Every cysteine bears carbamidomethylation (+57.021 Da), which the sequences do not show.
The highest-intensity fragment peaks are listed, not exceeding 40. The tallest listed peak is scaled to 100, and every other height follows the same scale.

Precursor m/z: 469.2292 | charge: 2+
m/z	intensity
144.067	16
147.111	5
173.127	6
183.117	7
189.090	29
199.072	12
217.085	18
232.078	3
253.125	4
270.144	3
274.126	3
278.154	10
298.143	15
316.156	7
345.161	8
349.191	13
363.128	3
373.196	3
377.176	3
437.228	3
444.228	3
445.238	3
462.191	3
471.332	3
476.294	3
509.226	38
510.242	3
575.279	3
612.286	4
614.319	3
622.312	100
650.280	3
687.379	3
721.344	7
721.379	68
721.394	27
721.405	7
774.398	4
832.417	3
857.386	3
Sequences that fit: {"DTVICAMK": "99%"}
PTMs: only the fixed ones; Elemental formula: C38H68N10O13S2; Share of listed intensity explained: 73%; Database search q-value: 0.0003; Precursor neutral mass: 936.444 Da; Order taken from the database: D1-T2
Explained peaks:
147.111,y1
278.154,y2
349.191,y3
509.226,y4
622.312,y5
721.379,y6
217.085,b2
316.156,b3
199.072,b2-H2O
298.143,b3-H2O
189.090,a2
232.078,internal-CA
274.126,internal-IC
345.161,internal-ICA
373.196,internal-VIC
444.228,internal-VICA

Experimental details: The study covers Pan troglodytes and Pongo pygmaeus. Sample conditions: material: sperm cells. Proteins were digested with trypsin. Spectra from Orbitrap Fusion.